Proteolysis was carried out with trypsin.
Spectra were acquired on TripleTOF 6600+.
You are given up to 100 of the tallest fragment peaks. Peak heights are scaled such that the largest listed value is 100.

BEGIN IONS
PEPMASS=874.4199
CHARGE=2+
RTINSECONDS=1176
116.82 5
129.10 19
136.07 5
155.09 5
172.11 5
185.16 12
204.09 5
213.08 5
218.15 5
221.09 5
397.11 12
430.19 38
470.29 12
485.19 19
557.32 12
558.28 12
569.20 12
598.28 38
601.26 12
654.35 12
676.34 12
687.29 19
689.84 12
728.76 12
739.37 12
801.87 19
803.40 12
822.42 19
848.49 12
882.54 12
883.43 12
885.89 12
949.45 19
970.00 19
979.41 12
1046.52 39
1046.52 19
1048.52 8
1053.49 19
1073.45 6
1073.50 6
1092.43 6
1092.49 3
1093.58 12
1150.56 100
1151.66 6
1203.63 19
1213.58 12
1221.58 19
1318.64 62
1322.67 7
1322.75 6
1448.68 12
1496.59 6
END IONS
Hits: {"ISNDPAPGYNIEQMAK": "90%"}
Mods: none
Formula: C75H118N20O26S
Theoretical neutral mass: 1746.8247 Da
Precursor mass error: +0.3 ppm
Matched intensity: 36%
Backbone bonds with an ion: 5 of 15
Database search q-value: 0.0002
Neutral mass: 1746.825 Da
Stretches of unproven order: I1-D4, G8-M14, A15-K16
Ion assignments: y1-H2O+ (129.10); imm Y (136.07); y2+ (218.15); b4+ (430.19); b6+ (598.28); y9+ (1053.49); y10+ (1150.56); y11+ (1221.58); y12+ (1318.64)